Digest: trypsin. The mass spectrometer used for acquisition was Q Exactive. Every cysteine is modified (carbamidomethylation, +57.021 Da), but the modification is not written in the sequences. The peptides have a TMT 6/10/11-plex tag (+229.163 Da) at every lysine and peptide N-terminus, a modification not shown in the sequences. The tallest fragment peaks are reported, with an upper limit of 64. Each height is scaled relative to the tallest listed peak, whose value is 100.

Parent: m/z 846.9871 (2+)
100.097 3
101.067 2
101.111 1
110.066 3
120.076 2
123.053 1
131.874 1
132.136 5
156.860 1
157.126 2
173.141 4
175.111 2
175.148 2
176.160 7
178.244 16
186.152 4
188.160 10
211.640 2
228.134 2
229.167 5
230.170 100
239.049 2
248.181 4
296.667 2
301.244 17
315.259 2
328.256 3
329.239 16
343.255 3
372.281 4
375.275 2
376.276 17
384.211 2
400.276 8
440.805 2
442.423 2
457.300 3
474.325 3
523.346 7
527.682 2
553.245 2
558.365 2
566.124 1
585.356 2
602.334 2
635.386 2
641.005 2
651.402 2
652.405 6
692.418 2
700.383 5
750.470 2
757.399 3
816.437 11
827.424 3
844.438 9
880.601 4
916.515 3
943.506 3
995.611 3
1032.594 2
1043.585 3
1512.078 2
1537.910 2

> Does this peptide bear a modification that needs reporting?
No modifications to list.

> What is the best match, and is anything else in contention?
VAGQDGSVVQFK (0.99)

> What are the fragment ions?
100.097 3 unknown
101.067 2 unknown
101.111 1 unknown
110.066 3 unknown
120.076 2 unknown
123.053 1 unknown
131.874 1 unknown
132.136 5 unknown
156.860 1 unknown
157.126 2 unknown
173.141 4 unknown
175.111 2 unknown
175.148 2 unknown
176.160 7 unknown
178.244 16 unknown
186.152 4 unknown
188.160 10 unknown
211.640 2 unknown
228.134 2 unknown
229.167 5 unknown
230.170 100 intact tag
239.049 2 unknown
248.181 4 unknown
296.667 2 unknown
301.244 17 a1
315.259 2 unknown
328.256 3 unknown
329.239 16 b1
343.255 3 unknown
372.281 4 a2
375.275 2 unknown
376.276 17 y1
384.211 2 unknown
400.276 8 b2
440.805 2 unknown
442.423 2 unknown
457.300 3 b3
474.325 3 unknown
523.346 7 y2
527.682 2 unknown
553.245 2 unknown
558.365 2 unknown
566.124 1 unknown
585.356 2 b4
602.334 2 unknown
635.386 2 unknown
641.005 2 unknown
651.402 2 y3
652.405 6 unknown
692.418 2 unknown
700.383 5 b5
750.470 2 y4
757.399 3 b6
816.437 11 a7
827.424 3 unknown
844.438 9 b7
880.601 4 unknown
916.515 3 unknown
943.506 3 b8
995.611 3 unknown
1032.594 2 unknown
1043.585 3 unknown
1512.078 2 unknown
1537.910 2 unknown